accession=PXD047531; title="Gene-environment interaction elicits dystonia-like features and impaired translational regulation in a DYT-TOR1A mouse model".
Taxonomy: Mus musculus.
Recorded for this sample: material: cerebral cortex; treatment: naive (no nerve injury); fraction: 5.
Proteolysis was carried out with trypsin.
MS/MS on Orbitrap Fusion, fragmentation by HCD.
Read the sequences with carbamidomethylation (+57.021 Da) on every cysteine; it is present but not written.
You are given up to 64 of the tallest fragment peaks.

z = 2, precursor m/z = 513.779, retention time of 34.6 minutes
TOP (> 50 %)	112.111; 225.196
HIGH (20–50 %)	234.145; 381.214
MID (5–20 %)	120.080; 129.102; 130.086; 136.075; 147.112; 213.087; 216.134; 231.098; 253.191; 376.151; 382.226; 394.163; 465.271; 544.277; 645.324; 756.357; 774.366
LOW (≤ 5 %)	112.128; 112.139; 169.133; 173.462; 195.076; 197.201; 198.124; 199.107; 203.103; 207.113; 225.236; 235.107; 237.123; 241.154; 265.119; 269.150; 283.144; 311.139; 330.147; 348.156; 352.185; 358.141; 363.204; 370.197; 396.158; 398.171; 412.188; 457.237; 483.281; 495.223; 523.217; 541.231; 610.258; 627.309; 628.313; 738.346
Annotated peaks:
147.112 y1
234.145 y2
381.214 y3
544.277 y4
645.324 y5
774.366 y6
253.191 b2
483.281 b4
129.102 y1-H2O
130.086 y1-NH3
216.134 y2-H2O
363.204 y3-H2O
627.309 y5-H2O
756.357 y6-H2O
465.271 b4-H2O
112.111 a1
225.196 a2
203.103 internal ET-CO
207.113 internal FS-CO
213.087 internal ET-H2O
231.098 internal ET
235.107 internal FS
237.123 internal TY-CO
265.119 internal TY
283.144 internal YF-CO
311.139 internal YF
376.151 internal ETY-H2O
394.163 internal ETY
398.171 internal YFS
412.188 internal TYF
541.231 internal ETYF
120.080 Imm-F
136.075 Imm-Y
Top candidate: (+26.02)-LIETYFSK (85%)
Cleavages seen: 6 of 7 | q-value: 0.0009 | Source protein: Myelin proteolipid protein (Plp1, P60202) | Location: 46-53 | Protein's organism: Mus musculus